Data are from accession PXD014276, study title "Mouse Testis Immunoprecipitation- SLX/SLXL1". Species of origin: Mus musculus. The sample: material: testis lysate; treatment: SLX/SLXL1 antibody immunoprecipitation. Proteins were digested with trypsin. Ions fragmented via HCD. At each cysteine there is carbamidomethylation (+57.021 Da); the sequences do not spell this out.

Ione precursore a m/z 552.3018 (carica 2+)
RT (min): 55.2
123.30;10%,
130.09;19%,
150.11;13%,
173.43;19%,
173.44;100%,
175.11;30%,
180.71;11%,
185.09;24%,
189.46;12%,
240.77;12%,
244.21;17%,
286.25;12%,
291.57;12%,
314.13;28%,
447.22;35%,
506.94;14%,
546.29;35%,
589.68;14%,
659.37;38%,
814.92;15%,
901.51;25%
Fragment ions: 447.22 = y4, 546.29 = y5 +V, 659.37 = y6 +L, 901.51 = y8 +EI, 130.09 = y1-NH3, 185.09 = b2-H2O, 314.13 = b3-H2O, 175.11 = a2
Putative IDs: {"TTEILVANDK": "90%"}
Modified residues: none
Formula: C47H82N12O18
Calculated mass: 1102.5870 Da
Precursor mass error: +1.8 ppm
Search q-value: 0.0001
Protein match: PAS domain-containing serine/threonine-protein kinase (Pask, Q8CEE6)
Residues: 139-148
Species: Mus musculus
Neutral mass: 1102.589 Da
Stretches of unproven order: E3-I4, A7-K10